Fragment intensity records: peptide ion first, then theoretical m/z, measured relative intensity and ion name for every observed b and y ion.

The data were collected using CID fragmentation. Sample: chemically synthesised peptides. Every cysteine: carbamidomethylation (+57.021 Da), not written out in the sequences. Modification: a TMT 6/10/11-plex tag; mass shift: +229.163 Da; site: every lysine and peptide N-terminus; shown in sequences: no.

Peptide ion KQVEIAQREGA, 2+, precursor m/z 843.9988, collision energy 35
432.220, 8 [y(4)]
437.225, 1 [y(8)^2]
486.759, 2 [y(9)^2]
528.845, 35 [b(5)^2]
560.279, 12 [y(5)]
564.363, 24 [b(6)^2]
587.428, 44 [b(1)]
628.392, 46 [b(7)^2]
631.316, 29 [y(6)]
706.443, 82 [b(8)^2]
715.487, 44 [b(2)]
744.400, 89 [y(7)]
770.964, 65 [b(9)^2]
799.475, 94 [b(10)^2]
814.555, 41 [b(3)]
873.442, 26 [y(8)]
943.598, 100 [b(4)]
972.511, 20 [y(9)]
1056.682, 39 [b(5)]
1100.569, 40 [y(10)]
1127.719, 35 [b(6)]
1255.777, 19 [b(7)]

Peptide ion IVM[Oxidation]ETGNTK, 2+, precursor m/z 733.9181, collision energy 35
324.698, 1 [y(4)^2]
343.254, 100 [b(1)]
375.221, 1 [y(5)^2]
376.276, 51 [y(1)]
439.743, 1 [y(6)^2]
442.323, 67 [b(2)]
477.323, 28 [y(2)]
513.260, 5 [y(7)^2]
562.795, 13 [y(8)^2]
589.358, 29 [b(3)]
591.366, 18 [y(3)]
648.388, 62 [y(4)]
718.401, 83 [b(4)]
749.435, 69 [y(5)]
819.448, 18 [b(5)]
876.470, 11 [b(6)]
878.478, 45 [y(6)]
990.513, 18 [b(7)]
1025.513, 42 [y(7)]
1091.560, 15 [b(8)]
1124.582, 61 [y(8)]

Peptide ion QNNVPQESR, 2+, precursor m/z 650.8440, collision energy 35
262.151, 55 [y(2)]
358.229, 22 [b(1)]
391.194, 2 [y(3)]
472.272, 15 [b(2)]
519.252, 2 [y(4)]
586.315, 47 [b(3)]
616.305, 60 [y(5)]
685.383, 100 [b(4)]
715.373, 15 [y(6)]
782.436, 2 [b(5)]
829.416, 15 [y(7)]
910.494, 13 [b(6)]
943.459, 36 [y(8)]
1039.537, 82 [b(7)]
1126.569, 18 [b(8)]